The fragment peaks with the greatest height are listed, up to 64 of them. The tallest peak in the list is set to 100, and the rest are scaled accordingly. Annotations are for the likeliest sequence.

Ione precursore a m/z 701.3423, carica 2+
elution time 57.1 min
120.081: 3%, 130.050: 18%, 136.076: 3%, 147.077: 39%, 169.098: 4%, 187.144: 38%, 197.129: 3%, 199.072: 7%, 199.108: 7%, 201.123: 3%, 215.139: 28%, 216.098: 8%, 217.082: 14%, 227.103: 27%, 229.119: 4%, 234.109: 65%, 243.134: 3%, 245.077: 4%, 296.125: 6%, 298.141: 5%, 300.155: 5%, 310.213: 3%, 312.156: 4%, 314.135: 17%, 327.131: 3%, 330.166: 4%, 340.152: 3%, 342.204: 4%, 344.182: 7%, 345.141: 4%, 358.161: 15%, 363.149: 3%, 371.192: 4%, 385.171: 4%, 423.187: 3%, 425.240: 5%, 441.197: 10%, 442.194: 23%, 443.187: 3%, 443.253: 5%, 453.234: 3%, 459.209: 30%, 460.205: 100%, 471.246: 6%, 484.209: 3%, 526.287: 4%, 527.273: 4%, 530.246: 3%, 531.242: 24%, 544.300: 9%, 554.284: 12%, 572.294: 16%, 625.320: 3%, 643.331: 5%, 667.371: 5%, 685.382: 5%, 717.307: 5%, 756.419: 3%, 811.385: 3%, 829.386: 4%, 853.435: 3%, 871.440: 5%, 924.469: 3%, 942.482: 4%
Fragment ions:
130.050	y_1-NH3
147.077	y_1
169.098	AP internal
187.144	a_2
197.129	b_2-H2O
199.108	PE-CO internal
201.123	DI-CO internal
215.139	b_2
216.098	y_2-H2O
217.082	y_2-NH3
227.103	PE internal
229.119	DI internal
234.109	y_2
243.134	LE internal
245.077	ED internal
296.125	PES-H2O internal
298.141	APE internal
300.155	LAD internal
314.135	PES internal
340.152	LED-H2O internal
342.204	DIL internal
344.182	b_3
345.141	y_3-H2O
358.161	LED internal
363.149	y_3
371.192	LADA internal
385.171	APES internal
441.197	b_4-H2O
442.194	y_4-H2O
459.209	b_4
460.205	y_4
471.246	LEDI internal
531.242	y_5
544.300	a_5
554.284	b_5-H2O
572.294	b_5
667.371	b_6-H2O
685.382	b_6
717.307	y_7
756.419	b_7
853.435	b_8-H2O
871.440	b_8
924.469	b_9-H2O
942.482	b_9
Top hit: TLEDILADAPESQ
Posterior probability: 99%
Runners-up: nothing close
Molecular formula: C59H96N14O25
Precursor error: +2.1 ppm
Share of listed intensity explained: 89%
Protein: Stimulator of interferon genes protein (STING1, Q86WV6)
Organism: Homo sapiens
Specificity: one end was not made by the enzyme

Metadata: Biological source: Homo sapiens. Digest: trypsin. For these measurements the instrument was Q Exactive and fragmentation was done by HCD.